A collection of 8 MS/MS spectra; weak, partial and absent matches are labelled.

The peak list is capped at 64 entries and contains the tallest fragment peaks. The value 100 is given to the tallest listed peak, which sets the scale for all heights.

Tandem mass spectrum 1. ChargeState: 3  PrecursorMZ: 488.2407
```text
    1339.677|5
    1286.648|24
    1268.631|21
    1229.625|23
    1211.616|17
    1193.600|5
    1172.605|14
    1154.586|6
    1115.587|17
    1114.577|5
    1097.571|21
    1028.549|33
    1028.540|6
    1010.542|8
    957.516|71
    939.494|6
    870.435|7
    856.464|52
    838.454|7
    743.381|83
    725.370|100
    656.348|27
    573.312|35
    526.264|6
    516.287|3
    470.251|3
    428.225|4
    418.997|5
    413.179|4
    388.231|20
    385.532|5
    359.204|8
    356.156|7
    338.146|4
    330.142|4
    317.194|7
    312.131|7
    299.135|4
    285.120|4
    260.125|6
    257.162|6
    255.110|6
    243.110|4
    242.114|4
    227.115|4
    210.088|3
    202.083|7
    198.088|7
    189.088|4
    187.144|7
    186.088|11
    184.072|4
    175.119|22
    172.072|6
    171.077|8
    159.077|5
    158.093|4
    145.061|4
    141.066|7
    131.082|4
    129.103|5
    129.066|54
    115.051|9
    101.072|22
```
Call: AGGGSATLSM(cam)GQAAAR 55%
Explained peaks: 101.072 a2, 129.066 b2, 158.093 a3, 172.072 int(GGG), 175.119 y1, 184.072 int(GGS-H2O), 186.088 b3, 202.083 int(GGS), 242.114 int(SAT-H2O), 243.110 b4, 260.125 int(SAT), 312.131 b5-H2O, 317.194 y3, 330.142 b5, 388.231 y4, 516.287 y5, 573.312 y6

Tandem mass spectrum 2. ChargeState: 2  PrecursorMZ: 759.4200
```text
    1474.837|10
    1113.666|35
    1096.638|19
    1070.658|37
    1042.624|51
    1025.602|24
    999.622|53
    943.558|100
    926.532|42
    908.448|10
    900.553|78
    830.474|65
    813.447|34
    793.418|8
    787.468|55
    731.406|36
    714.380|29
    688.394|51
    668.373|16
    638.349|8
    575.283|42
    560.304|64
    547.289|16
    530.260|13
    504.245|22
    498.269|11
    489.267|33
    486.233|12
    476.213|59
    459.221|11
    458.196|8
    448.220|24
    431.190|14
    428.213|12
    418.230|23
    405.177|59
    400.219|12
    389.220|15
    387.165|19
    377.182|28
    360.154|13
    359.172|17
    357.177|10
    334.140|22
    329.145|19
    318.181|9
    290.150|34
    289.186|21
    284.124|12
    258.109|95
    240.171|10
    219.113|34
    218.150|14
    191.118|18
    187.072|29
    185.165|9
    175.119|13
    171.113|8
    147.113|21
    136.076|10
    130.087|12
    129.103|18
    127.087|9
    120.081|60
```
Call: ADAFAVIVK(carb)AAEAAK 90%
Calculated monoisotopic mass: 1516.8249 Da; Cleavages seen: 13 of 14; Organism: Enterobacter cloacae
Explained peaks: 120.081 immonium F, 129.103 y1-H2O, 130.087 y1-NH3, 147.113 y1, 171.113 int(AV), 187.072 b2, 191.118 int(AF-CO), 218.150 y2, 219.113 int(AF), 258.109 b3, 289.186 y3, 290.150 int(AFA), 318.181 int(FAV), 334.140 int(DAF), 377.182 a4, 387.165 b4-H2O, 389.220 int(AFAV), 400.219 y4-H2O, 405.177 b4, 418.230 y4, 448.220 a5, 476.213 b5, 489.267 y5, 547.289 a6, 560.304 y6, 575.283 b6, 714.380 y7-NH3, 731.406 y7, 813.447 y8-NH3, 830.474 y8, 926.532 y9-NH3, 943.558 y9, 1025.602 y10-NH3, 1042.624 y10, 1096.638 y11-NH3, 1113.666 y11

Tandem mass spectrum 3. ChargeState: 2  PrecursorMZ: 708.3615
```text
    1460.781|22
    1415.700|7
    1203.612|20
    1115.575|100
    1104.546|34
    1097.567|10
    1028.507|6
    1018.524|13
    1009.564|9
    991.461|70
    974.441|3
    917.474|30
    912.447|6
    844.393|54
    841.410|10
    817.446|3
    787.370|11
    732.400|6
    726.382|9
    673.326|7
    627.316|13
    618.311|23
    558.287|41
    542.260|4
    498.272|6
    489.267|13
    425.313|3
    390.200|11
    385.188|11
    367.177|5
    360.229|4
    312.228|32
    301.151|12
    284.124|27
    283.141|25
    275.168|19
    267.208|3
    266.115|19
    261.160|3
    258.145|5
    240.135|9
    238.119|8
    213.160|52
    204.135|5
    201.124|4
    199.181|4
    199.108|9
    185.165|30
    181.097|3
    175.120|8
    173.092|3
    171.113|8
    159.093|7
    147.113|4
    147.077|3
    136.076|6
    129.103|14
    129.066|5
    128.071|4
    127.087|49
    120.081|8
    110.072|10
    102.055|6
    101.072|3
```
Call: EK(carb)PTWLEVDAGK 90%
Calculated monoisotopic mass: 1414.7092 Da; Cleavages seen: 9 of 11; Organism: Enterobacter cloacae
Explained peaks: 102.055 a1, 129.103 y1-H2O, 147.113 y1, 159.093 immonium W, 204.135 y2, 258.145 y3-NH3, 275.168 y3, 283.141 b2-H2O, 284.124 b2-NH3, 301.151 b2, 367.177 int(PTW-H2O), 385.188 int(PTW), 390.200 y4, 489.267 y5, 498.272 int(PTWL), 558.287 y10 2+, 618.311 y6, 627.316 int(PTWLE), 726.382 int(PTWLEV), 917.474 y8, 1018.524 y9, 1097.567 y10-H2O, 1115.575 y10

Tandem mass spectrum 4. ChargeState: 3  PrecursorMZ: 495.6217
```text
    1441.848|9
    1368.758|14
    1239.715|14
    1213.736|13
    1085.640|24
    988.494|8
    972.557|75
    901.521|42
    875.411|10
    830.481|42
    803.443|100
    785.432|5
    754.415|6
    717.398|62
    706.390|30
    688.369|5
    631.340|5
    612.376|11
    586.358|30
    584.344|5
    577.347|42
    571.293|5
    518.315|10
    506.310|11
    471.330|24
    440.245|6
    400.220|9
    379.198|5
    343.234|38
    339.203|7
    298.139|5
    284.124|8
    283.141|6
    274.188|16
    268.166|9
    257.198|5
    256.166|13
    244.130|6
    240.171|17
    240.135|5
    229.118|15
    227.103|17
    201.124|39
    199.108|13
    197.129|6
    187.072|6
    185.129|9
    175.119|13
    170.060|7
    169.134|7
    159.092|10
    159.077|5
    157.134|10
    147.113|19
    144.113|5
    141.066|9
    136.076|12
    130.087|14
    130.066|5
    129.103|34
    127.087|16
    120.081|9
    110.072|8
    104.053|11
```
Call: VEK(carb)IAALMDKPVK 90%
Calculated monoisotopic mass: 1483.8432 Da; Cleavages seen: 10 of 12
Explained peaks: 104.053 immonium M, 129.103 y1-H2O, 130.087 y1-NH3, 147.113 y1, 157.134 int(IA-CO), 169.134 int(PV-CO), 185.129 int(IA), 197.129 int(PV), 201.124 a2, 229.118 b2, 244.130 int(DK), 256.166 int(IAA), 343.234 y3, 400.220 b3, 471.330 y4, 584.344 b5, 586.358 y5, 717.398 y6, 830.481 y7, 901.521 y8, 972.557 y9, 1085.640 y10, 1239.715 y11-NH3, 1368.758 y12-NH3

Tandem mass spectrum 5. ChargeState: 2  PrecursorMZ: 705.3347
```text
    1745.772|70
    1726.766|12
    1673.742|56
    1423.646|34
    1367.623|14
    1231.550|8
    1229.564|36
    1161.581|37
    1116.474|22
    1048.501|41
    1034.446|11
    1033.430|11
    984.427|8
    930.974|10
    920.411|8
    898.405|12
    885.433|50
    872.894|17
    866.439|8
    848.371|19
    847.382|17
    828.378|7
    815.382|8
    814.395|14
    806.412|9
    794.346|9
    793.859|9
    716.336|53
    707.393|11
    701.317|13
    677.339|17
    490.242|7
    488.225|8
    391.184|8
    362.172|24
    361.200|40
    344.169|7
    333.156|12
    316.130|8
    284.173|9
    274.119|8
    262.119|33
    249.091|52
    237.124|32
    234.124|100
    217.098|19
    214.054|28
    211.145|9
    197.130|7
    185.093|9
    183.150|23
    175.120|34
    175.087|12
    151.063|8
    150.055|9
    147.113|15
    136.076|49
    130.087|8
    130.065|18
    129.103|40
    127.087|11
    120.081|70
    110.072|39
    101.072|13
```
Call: TM(ox)LYAIN(-nh3)GGVDEK 70%
Explained peaks: 129.103 y1-H2O, 130.087 y1-NH3, 136.076 immonium Y, 147.113 y1, 185.093 b2-CH4SO, 249.091 b2, 344.169 b3-H2O, 362.172 b3, 391.184 y3, 701.317 y7, 814.395 y8, 885.433 y9, 920.411 b9, 1048.501 y10, 1161.581 y11

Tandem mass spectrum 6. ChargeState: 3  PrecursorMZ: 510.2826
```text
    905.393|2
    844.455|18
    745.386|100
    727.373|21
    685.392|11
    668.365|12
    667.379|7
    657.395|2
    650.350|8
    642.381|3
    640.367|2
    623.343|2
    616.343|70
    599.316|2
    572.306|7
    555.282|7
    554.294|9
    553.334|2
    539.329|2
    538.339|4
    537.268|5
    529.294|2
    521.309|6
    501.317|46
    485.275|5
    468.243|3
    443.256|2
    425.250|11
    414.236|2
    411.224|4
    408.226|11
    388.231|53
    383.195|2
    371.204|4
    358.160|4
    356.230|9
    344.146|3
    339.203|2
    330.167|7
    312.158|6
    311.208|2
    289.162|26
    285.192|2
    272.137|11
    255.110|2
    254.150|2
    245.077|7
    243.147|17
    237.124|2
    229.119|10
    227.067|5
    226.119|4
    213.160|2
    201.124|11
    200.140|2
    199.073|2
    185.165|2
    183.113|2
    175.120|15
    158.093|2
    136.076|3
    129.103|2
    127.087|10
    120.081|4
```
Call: AK(carb)LESLVEDLVNR 70%; or (carb)-AKLESLVEDLVNR 15%
The fragments leave the site open.
Explained peaks, taking the likeliest candidate: 158.093 y1-NH3, 175.120 y1, 183.113 int(SL-H2O), 185.165 int(LV-CO), 201.124 int(SL), 213.160 int(LV), 226.119 b2-NH3, 227.067 int(ED-H2O), 229.119 int(VE), 243.147 b2, 245.077 int(ED), 272.137 y2-NH3, 285.192 int(K(carb)L), 289.162 y2, 312.158 int(LES-H2O), 330.167 int(LES), 339.203 b3-NH3, 344.146 int(VED), 356.230 b3, 358.160 int(EDL), 371.204 y3-NH3, 388.231 y3, 414.236 int(K(carb)LE), 468.243 b4-NH3, 485.275 b4, 501.317 y4, 554.294 b5-H2O, 555.282 b5-NH3, 572.306 b5, 599.316 y5-NH3, 616.343 y5, 657.395 a6, 667.379 b6-H2O, 668.365 b6-NH3, 685.392 b6, 727.373 y6-H2O, 745.386 y6, 844.455 y7

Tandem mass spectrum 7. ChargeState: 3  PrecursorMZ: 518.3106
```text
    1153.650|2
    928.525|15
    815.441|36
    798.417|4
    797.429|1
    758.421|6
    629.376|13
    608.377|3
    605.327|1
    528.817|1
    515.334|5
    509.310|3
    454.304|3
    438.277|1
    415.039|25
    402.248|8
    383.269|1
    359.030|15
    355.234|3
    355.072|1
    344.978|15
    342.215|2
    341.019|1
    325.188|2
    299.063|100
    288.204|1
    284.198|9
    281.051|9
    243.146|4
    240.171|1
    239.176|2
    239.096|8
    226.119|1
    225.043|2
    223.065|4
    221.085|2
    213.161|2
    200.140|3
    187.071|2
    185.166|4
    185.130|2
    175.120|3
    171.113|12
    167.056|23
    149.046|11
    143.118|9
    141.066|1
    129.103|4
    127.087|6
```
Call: VALVAK(carb)IGENINIR 90%
Calculated monoisotopic mass: 1551.9097 Da; Cleavages seen: 12 of 13; Organism: Enterobacter cloacae
Explained peaks: 143.118 a2, 171.113 b2, 175.120 y1, 284.198 b3, 288.204 y2, 342.215 int(VAK(carb)), 355.234 int(ALVA), 383.269 b4, 402.248 y3, 454.304 b5, 515.334 y4, 608.377 b6-NH3, 629.376 y5, 758.421 y6, 797.429 y7-H2O, 798.417 y7-NH3, 815.441 y7, 928.525 y8

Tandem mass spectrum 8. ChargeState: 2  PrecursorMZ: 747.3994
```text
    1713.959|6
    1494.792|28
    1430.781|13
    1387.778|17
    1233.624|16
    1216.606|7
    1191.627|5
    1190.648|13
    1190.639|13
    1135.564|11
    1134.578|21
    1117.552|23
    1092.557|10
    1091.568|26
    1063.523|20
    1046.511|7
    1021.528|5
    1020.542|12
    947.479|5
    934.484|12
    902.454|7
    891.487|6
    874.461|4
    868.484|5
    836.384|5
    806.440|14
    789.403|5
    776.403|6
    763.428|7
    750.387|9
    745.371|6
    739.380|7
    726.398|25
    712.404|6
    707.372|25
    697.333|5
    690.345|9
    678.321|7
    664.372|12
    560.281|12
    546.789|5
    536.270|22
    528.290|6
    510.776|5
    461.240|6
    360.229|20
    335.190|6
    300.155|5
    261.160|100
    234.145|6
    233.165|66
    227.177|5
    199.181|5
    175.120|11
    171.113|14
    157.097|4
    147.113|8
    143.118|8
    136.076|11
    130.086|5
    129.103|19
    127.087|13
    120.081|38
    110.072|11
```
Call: none found

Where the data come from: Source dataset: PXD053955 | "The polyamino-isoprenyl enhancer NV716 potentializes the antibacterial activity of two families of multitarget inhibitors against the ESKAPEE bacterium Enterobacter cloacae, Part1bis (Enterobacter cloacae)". The sample originates from Enterobacter cloacae. The enzyme used for digestion was trypsin. The instrument used was Q Exactive Plus. Where isotope peaks gave a fragment's charge, it was converted to its singly charged m/z.